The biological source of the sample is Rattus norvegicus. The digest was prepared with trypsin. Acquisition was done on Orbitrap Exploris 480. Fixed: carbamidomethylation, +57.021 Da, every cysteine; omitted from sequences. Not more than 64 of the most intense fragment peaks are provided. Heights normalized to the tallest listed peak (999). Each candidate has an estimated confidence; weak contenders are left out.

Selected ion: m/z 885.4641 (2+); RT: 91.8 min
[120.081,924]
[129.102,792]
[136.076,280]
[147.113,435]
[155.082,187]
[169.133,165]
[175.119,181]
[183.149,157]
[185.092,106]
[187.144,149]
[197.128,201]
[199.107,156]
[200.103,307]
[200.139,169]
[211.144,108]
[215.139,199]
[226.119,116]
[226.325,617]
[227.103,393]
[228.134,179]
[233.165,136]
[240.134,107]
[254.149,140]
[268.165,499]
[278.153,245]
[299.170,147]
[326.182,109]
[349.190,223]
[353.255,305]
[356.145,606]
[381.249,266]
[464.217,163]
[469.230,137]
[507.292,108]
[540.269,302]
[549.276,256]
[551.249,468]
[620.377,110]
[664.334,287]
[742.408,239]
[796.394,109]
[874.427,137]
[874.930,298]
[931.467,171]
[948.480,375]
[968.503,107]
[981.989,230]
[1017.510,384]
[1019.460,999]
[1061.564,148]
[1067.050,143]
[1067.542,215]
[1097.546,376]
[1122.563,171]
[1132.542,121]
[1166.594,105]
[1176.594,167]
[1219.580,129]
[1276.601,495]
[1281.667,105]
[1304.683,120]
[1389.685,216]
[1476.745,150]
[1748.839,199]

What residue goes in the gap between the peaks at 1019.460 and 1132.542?
The residue mass of leucine or isoleucine (L/I) is 113.084, which matches the gap of 113.082.

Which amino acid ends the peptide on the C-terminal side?
R, that is, arginine.

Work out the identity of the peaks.
175.119 → y1 +R
1019.460 → y9
1132.542 → y10 +I
1219.580 → y11 +S
1276.601 → y12 +G
1389.685 → y13 +I
211.144 → b2 +LP
268.165 → b3 +G
381.249 → b4 +L
620.377 → b7-18
183.149 → a2
353.255 → a4
120.081 → imm. F

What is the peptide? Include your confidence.
LPGLIGSIPGPFGEEMR
Probability correct: 99%
Likely also present: QSKPVTTPEEIAQVATISANGDKDIGNIISDAMK, 4+, precursor 886.21. Ions: y1 147.113, y2 278.153, y3 349.190, y4 464.217, y5 551.249, y6 664.334, b7 742.408, y9 948.480, b9 968.503, y10 1061.564, b10 1097.546, y11 1176.594, b12 1281.667, y12 1304.683, y14 1476.745, y17 1748.839